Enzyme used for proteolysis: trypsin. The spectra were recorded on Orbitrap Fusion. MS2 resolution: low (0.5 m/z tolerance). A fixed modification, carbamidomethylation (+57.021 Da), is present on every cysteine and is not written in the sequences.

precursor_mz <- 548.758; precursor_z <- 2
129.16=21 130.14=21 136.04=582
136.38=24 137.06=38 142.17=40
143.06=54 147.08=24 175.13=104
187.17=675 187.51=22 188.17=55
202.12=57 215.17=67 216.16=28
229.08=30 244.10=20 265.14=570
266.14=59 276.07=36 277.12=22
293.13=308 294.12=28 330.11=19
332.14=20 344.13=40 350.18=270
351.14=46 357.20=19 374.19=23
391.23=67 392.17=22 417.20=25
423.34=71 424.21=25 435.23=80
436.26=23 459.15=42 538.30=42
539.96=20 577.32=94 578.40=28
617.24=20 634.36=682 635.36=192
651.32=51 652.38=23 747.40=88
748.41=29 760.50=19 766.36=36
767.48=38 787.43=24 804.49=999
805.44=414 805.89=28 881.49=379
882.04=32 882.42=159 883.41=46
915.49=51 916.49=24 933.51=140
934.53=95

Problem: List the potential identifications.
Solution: YEGIGWTDR
Probability: 99%

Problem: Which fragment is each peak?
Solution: y1 at 175.13; y3 at 391.23; y4 at 577.32; y5 at 634.36; y6 at 747.40; y7 at 804.49; y8 at 933.51; b2 at 293.13; b3 at 350.18; y5-NH3 at 617.24; y7-NH3 at 787.43; y8-H2O at 915.49; b3-H2O at 332.14; a2 at 265.14; a4 at 435.23; b3 iso1 at 351.14; y3 iso1 at 392.17; y4 iso1 at 578.40; y5 iso1 at 635.36; y6 iso1 at 748.41; y7 iso1 at 805.44; y8 iso1 at 934.53

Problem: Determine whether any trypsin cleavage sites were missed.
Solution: None.

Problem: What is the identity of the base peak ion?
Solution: m/z: 804.49 | Ion: y7 | Description: the last 7 residues (GIGWTDR), charge 1+

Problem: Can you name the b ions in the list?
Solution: b2 and b3.

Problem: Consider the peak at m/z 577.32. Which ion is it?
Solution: The peak at m/z 577.32 is assigned to y4, which represents the last 4 residues (WTDR), charge 1+.